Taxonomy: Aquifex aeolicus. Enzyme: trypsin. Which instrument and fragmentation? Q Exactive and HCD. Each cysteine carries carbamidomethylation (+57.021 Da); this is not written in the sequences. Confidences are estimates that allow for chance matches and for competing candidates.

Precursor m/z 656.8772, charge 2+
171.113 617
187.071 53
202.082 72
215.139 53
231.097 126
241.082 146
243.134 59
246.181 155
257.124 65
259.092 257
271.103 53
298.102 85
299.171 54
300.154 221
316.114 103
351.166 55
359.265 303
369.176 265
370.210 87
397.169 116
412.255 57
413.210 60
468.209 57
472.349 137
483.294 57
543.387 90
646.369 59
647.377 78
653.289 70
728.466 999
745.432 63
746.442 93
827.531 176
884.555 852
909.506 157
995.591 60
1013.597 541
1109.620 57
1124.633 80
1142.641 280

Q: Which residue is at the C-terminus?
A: K (lysine).

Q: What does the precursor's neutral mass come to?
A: 1311.740 Da, where the mass equals 2 times (m/z − 1.00728).

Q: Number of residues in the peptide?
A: A total of 13 residues.

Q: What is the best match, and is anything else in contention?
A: GIEEGVANAILVK, 0.99

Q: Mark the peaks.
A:
ion	m/z
b2	171.113
internal EG	187.071
internal IE-28	215.139
internal EE-28	231.097
internal EE-18	241.082
internal IE	243.134
y2	246.181
internal ANA	257.124
internal EE	259.092
internal EEG-18	298.102
internal NAI	299.171
b3	300.154
internal EEG	316.114
y3	359.265
internal ANAI	370.210
internal NAIL	412.255
b5-18	468.209
y4	472.349
y5	543.387
y7	728.466
y8	827.531
y9	884.555
y10-18	995.591
y10	1013.597
y11-18	1124.633
y11	1142.641

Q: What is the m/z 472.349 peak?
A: The ion observed at m/z 472.349 is y4. It represents the last 4 residues (ILVK), charge 1+.